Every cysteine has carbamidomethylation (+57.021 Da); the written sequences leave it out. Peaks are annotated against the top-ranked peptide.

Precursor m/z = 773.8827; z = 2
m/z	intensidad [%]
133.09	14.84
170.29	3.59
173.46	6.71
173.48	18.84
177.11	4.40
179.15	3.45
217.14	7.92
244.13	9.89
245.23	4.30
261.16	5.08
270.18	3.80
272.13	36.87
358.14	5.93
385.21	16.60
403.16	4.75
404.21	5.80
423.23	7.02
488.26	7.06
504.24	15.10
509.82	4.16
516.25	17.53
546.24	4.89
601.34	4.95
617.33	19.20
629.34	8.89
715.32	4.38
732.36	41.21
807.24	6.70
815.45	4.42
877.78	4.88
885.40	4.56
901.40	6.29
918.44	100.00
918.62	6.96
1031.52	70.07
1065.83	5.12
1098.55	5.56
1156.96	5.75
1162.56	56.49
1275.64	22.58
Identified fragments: 244.13 is a3 | 261.16 is y2 | 270.18 is int. GVL | 272.13 is b3 | 385.21 is b4 | 488.26 is a5 | 504.24 is y4 | 516.25 is b5 | 546.24 is int. MLWD | 601.34 is a6 | 617.33 is y5 | 629.34 is b6 | 715.32 is y6-NH3 | 732.36 is y6 | 918.44 is y7 | 1031.52 is y8 | 1162.56 is y9 | 1275.64 is y10
Assignment: DGVLMLWDLNENK, very high
Modified residues: none
Chemical formula: C68H107N17O22S
Theoretical neutral mass: 1545.7497 Da
Matched intensity: 76%
Protein match: RACK1 Cpc2 (cpc2, B6K8C2)
Protein's organism: Schizosaccharomyces japonicus
Precursor neutral mass: 1545.751 Da

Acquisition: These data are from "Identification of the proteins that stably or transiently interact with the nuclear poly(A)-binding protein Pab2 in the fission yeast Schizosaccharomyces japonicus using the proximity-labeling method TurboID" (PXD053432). Sample organism: Schizosaccharomyces japonicus. Experimental condition: material: vegetative cells; genotype: Pab2-TurboID fusion; treatment: bait: Pab2-TurboID proximity labeling; extract: streptavidin enrichment of biotinylated proteins. enzyme=trypsin. Instrument and fragmentation method: Orbitrap Fusion, HCD.